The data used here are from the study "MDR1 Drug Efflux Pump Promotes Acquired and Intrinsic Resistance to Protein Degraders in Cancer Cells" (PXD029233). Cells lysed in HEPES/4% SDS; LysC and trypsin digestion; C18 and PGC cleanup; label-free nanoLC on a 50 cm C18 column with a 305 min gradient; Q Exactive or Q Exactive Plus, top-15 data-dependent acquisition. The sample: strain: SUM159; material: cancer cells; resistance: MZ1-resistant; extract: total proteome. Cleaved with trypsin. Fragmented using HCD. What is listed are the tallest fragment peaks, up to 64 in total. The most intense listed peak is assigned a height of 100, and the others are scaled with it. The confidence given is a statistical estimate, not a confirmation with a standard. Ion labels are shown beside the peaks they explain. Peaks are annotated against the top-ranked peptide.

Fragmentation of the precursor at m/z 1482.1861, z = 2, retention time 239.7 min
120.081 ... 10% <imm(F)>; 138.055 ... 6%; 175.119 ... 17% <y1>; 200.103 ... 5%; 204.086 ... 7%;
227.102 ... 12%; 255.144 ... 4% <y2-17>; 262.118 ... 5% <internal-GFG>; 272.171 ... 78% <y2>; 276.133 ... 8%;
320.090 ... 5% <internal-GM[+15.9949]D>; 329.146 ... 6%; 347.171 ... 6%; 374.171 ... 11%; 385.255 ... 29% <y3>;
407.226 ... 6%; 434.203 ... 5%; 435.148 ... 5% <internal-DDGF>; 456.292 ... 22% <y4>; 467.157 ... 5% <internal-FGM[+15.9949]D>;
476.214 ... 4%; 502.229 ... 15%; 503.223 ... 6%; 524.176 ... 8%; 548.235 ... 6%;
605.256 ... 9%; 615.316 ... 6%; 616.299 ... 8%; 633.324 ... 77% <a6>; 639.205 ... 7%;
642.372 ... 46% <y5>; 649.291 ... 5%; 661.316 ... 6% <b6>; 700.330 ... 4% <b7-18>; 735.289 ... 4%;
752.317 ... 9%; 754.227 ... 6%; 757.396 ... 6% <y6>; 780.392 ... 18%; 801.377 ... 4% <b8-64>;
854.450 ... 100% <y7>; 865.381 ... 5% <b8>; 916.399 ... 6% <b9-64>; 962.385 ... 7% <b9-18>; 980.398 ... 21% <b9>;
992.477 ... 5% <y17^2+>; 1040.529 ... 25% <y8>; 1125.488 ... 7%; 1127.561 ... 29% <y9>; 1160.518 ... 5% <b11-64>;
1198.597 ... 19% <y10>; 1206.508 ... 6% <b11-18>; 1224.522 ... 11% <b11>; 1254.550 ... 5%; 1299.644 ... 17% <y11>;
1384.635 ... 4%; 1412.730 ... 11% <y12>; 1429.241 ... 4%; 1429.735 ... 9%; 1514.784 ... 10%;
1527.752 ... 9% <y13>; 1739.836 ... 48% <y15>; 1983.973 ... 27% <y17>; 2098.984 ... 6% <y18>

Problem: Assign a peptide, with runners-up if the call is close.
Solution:
* LLDDGFGM[+15.9949]DPFPDDLTASWPDWALPR, very strong

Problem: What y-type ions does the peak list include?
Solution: y1, y2, y3, y4, y5, y6, y7, y8, y9, y10, y11, y12, y13, y15, y17 and y18.